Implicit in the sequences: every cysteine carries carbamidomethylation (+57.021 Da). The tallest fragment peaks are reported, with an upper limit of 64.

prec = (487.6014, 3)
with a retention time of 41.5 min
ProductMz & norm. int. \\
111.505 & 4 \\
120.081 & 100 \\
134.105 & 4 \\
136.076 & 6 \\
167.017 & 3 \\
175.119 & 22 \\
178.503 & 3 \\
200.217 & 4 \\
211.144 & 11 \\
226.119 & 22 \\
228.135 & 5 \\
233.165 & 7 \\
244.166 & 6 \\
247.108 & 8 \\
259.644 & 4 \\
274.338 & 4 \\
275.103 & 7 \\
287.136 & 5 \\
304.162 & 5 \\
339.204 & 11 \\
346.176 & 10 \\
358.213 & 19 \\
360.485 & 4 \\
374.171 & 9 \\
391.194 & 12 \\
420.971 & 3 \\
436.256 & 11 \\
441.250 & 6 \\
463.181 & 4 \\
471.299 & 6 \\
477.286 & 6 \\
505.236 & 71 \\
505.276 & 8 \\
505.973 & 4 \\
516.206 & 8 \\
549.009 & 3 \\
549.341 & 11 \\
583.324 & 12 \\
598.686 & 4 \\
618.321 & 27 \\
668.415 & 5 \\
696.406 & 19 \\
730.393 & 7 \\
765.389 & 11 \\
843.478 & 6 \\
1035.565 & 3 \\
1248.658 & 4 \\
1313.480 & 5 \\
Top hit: IPQPLFFINSER
Reliability: high
Also possible: none
Modifications: none; Formula: C69H105N17O18; Calculated monoisotopic mass: 1459.7823 Da; Precursor mass error: +0.0 ppm; Matched intensity: 74%; Cleavages seen: 10 of 11; Observed mass: 1459.782 Da
Fragment annotation: 175.119 [y1] | 304.162 [y2] | 391.194 [y3] | 505.236 [y4] | 618.321 [y5] | 765.389 [y6] | 211.144 [b2] | 339.204 [b3] | 436.256 [b4] | 549.341 [b5] | 696.406 [b6] | 843.478 [b7] | 287.136 [y2-NH3] | 374.171 [y3-NH3] | 668.415 [a6] | 226.119 [PQ internal] | 228.135 [IN internal] | 358.213 [PLF internal] | 583.324 [PQPLF internal] | 730.393 [PQPLFF internal] | 120.081 [F immonium]

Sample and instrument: The protein sample was treated with trypsin for digestion. Note that the instrument was Q Exactive.